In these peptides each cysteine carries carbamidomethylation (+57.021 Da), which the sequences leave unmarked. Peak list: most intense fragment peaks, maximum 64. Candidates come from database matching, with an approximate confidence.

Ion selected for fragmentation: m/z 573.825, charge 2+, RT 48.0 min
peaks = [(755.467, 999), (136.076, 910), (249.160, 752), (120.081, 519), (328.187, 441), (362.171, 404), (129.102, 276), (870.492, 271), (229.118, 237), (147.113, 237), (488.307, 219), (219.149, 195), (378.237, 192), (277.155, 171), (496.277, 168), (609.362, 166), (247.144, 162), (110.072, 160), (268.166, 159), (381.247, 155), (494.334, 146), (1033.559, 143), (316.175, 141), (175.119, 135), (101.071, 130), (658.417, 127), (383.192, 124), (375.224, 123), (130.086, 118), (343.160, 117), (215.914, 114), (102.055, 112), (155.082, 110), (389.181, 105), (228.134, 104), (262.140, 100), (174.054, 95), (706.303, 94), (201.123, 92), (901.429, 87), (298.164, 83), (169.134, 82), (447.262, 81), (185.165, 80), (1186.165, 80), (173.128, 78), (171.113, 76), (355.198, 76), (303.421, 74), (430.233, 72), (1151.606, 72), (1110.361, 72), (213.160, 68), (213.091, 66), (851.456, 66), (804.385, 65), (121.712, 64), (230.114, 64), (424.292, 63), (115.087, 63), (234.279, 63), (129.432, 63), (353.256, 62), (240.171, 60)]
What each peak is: y1 (147.113); y2 (262.140); y3 (375.224); y4 (488.307); y6 (658.417); y7 (755.467); y7++ (378.237); y8 (870.492); y9 (1033.559); b2 (277.155); y1-H2O (129.102); y1-NH3 (130.086); a2 (249.160); internal PG (155.082); internal GI (171.113); internal LD-CO (201.123); internal LD (229.118); internal PGI (268.166); internal PGII (381.247); internal DPGI (383.192); internal PGIIL (494.334); internal PGIILD (609.362); Y immonium (136.076)
Peptide call: IYDPGIILDK
Conf.: 99%
Alternative assignments: n/a
Theoretical neutral mass: 1145.6332 Da; Intensity explained: 55%; Backbone bonds with an ion: 8 of 9; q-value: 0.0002; From protein: Putative diacylated glycolipid transporter LprF (lprF, P9WK47); Location: 149-158; Observed mass: 1145.635 Da; Order not fixed by the main ion series: G5-I6

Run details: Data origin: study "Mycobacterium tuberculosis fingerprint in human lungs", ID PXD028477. Species listed for the study: Homo sapiens and Mycobacterium tuberculosis H37Rv. Experimental condition: material: exhaled breath condensate; extract: total protein, trypsin digest. The proteins had been digested by trypsin. The experiment used Q Exactive HF-X as its mass spectrometer.